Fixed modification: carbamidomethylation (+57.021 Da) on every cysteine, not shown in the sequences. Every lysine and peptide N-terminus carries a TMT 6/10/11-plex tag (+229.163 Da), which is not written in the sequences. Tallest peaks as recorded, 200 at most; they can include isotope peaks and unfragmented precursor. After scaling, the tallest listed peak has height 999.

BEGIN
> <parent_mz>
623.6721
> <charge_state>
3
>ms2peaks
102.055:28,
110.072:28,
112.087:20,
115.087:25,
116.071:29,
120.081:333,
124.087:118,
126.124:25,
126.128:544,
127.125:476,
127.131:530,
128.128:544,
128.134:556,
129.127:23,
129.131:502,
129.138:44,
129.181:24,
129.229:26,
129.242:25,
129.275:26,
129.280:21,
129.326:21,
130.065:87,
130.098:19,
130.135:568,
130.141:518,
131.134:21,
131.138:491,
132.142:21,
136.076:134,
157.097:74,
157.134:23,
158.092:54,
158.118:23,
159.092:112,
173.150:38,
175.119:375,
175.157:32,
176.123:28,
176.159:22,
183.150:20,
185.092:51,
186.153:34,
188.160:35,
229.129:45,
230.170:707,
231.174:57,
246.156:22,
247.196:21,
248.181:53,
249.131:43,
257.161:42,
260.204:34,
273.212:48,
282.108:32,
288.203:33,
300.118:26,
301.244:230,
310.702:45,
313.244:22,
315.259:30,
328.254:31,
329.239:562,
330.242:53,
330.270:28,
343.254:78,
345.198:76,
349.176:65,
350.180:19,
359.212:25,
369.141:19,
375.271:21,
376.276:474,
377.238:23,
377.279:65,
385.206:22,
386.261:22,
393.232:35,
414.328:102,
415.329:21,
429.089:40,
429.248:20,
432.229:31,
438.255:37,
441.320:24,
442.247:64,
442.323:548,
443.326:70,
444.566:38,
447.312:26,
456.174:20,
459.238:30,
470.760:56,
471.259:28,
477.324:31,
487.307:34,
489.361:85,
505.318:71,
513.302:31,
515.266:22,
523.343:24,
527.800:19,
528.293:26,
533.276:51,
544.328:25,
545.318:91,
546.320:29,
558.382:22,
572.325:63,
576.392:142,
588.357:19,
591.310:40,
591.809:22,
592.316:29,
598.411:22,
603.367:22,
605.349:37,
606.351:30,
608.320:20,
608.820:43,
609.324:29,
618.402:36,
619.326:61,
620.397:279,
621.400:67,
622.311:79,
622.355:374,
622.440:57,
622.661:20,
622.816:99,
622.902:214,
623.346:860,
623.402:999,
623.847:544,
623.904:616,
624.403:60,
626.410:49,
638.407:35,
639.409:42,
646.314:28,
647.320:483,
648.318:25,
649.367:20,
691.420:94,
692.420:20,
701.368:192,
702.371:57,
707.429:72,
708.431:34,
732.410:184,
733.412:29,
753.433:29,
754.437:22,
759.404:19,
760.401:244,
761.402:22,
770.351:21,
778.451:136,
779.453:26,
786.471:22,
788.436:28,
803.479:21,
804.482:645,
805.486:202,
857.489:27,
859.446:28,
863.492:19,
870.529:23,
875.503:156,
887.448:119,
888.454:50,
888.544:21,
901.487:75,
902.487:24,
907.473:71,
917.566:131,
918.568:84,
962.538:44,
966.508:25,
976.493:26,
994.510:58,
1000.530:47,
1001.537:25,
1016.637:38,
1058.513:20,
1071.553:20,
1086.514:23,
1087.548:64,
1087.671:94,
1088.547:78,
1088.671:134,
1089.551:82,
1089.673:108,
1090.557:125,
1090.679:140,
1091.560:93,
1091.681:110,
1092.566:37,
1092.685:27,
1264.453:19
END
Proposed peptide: DSTNIFSPSDSLK
How sure: 99%
Elemental formula: C76[13C]8H135N17[15N]2O28 | Monoisotopic mass: 1867.9933 Da | Error: +0.6 ppm | Share of listed intensity explained: 41% | Cleavages seen: 12 of 12 | Protein match: Ataxin-10 (Atxn10, Q9ER24) | Order not shown by the fragments: none
Identified fragments:
m/z 230.170: cleaved tag
m/z 130.135: tag reporter
m/z 128.134: tag reporter
m/z 126.128: tag reporter
m/z 128.128: tag reporter
m/z 127.131: tag reporter
m/z 130.141: tag reporter
m/z 129.131: tag reporter
m/z 131.138: tag reporter
m/z 647.320: b4
m/z 127.125: tag reporter
m/z 376.276: y1
m/z 120.081: Imm-F
m/z 760.401: b5
m/z 732.410: a5
m/z 875.503: y6
m/z 576.392: y3
m/z 778.451: y5
m/z 691.420: y4
m/z 489.361: y2
m/z 345.198: b1
m/z 907.473: b6
m/z 377.279: y1 13C
m/z 619.326: a4
m/z 994.510: b7
m/z 231.174: cleaved tag 13C
m/z 533.276: b3
m/z 129.138: tag reporter
m/z 962.538: y7
m/z 438.255: y6++
m/z 282.108: internal PSD-H2O
m/z 432.229: b2
m/z 733.412: a5 13C
m/z 857.489: y6-H2O
m/z 779.453: y5 13C
m/z 300.118: internal PSD
m/z 976.493: b7-H2O
m/z 648.318: b4 13C
m/z 966.508: a7
m/z 126.124: tag reporter
m/z 129.127: tag reporter
m/z 558.382: y3-H2O
m/z 761.402: b5 13C
m/z 515.266: b3-H2O
m/z 131.134: tag reporter
m/z 132.142: tag reporter 13C
m/z 429.248: y6-H2O++
m/z 692.420: y4 13C

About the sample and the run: Source organism: Rattus norvegicus. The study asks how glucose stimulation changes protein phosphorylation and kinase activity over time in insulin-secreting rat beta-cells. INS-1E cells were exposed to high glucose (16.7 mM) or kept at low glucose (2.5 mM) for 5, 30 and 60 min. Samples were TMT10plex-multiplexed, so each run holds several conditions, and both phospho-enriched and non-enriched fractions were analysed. Conditions of this sample: strain: INS-1E; material: cell lysate; medium: Krebs-Ringer bicarbonate HEPES buffer; multiplexed conditions: high glucose 16.7 mM and low glucose 2.5 mM at 5, 30 and 60 min. The digest was prepared with trypsin. The data come from LTQ Orbitrap Elite.